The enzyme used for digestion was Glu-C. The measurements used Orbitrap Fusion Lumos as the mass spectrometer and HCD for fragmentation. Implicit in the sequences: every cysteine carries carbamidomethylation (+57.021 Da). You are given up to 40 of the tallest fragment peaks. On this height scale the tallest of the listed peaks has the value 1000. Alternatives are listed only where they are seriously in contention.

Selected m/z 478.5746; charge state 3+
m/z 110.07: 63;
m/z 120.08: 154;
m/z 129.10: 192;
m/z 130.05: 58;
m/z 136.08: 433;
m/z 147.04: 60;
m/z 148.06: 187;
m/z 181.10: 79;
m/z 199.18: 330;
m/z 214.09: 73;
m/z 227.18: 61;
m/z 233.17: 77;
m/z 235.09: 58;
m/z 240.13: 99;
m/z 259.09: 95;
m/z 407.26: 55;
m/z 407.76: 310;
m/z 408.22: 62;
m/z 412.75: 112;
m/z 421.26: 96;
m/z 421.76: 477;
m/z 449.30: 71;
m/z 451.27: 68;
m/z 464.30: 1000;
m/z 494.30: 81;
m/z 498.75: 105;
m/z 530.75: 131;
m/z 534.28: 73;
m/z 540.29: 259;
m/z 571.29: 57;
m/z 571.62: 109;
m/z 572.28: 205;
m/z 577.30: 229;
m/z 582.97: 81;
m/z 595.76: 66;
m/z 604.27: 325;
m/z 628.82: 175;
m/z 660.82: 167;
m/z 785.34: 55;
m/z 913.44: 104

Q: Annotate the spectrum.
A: 199.18 is a2, 604.27 is y9++, 572.28 is y9-CH4SO++, 148.06 is y1, 628.82 is y10-CH4SO++, 660.82 is y10++, 120.08 is F immonium, 530.75 is y8++, 913.44 is y7, 259.09 is y2-H2O, 595.76 is y9-NH3++, 110.07 is H immonium, 227.18 is b2, 130.05 is y1-H2O, 785.34 is y6

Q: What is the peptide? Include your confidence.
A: LLFM[Oxidation]KKNHEEE
Conf.: 99%

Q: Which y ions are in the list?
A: y1, y6, y7, y8, y9 and y10.

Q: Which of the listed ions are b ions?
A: b2.

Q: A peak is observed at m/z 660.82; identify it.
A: The peak at m/z 660.82 comes from y10++, that is, the last 10 residues (LFMKKNHEEE), charge 2+.

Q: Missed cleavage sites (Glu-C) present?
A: Missed sites: 2, after E9 and E10.